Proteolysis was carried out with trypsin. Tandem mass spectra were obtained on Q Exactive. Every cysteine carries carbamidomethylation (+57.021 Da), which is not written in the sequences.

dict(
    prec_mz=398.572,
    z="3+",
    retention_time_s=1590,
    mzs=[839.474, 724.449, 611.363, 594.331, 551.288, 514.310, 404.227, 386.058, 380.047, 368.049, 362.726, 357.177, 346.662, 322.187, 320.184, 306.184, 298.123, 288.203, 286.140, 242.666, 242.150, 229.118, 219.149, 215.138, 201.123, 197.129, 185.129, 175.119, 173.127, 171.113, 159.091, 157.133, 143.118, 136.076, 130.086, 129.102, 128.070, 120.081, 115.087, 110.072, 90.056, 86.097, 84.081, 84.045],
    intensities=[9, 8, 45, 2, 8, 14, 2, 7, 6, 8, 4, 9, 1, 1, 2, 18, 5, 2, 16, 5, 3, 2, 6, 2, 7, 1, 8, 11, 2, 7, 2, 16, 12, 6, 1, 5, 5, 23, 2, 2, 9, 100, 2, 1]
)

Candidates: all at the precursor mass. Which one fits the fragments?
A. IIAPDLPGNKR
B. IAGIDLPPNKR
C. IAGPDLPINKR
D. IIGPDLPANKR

(B)
Matches (b and y ions) = 1 for A, 9 for B, 3 for C and 1 for D.

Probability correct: 99%
Labelled peaks:
ion	m/z
Imm-K-NH3	84.081
Imm-L/I	86.097
int. GI-CO	143.118
a2+	157.133
int. GI	171.113
y1+	175.119
b2+	185.129
int. ID-CO	201.123
int. ID	229.118
b3+	242.150
int. GID	286.140
y5++	306.184
int. AGID	357.177
y6++	362.726
y4+	514.310
y5-NH3+	594.331
y5+	611.363
y6+	724.449
y7+	839.474